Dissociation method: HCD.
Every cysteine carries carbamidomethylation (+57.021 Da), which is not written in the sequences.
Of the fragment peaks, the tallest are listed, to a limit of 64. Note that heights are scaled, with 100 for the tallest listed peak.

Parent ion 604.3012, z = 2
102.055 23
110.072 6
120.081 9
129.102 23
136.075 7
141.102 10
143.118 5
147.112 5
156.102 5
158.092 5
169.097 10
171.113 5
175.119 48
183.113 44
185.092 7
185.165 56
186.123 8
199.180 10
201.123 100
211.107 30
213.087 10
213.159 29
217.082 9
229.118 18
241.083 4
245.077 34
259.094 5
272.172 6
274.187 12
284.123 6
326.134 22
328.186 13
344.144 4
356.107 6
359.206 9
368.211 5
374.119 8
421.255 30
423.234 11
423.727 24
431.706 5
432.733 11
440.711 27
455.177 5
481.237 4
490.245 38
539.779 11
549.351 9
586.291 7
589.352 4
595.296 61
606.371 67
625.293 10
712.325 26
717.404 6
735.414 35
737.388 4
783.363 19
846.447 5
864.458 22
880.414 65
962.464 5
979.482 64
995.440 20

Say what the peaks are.
- 175.119: y1
- 274.187: y2
- 421.255: y3
- 549.351: y4
- 606.371: y5
- 735.414: y6
- 368.211: y6^2
- 864.458: y7
- 432.733: y7^2
- 979.482: y8
- 490.245: y8^2
- 539.779: y9^2
- 229.118: b2
- 344.144: b3
- 158.092: y1-17
- 717.404: y6-18
- 359.206: y6-18^2
- 846.447: y7-18
- 423.727: y7-18^2
- 962.464: y8-17
- 481.237: y8-18^2
- 211.107: b2-18
- 326.134: b3-18
- 455.177: b4-18
- 102.055: a1
- 201.123: a2
- 595.296: parent-18^2
- 186.123: GK internal
- 217.082: DE-28 internal
- 241.083: EE-18 internal
- 245.077: DE internal
- 259.094: EE internal
- 356.107: DEE-18 internal
- 374.119: DEE internal
- 120.081: imm F

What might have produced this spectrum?
EVDEEGKFVR
Certainty: 99%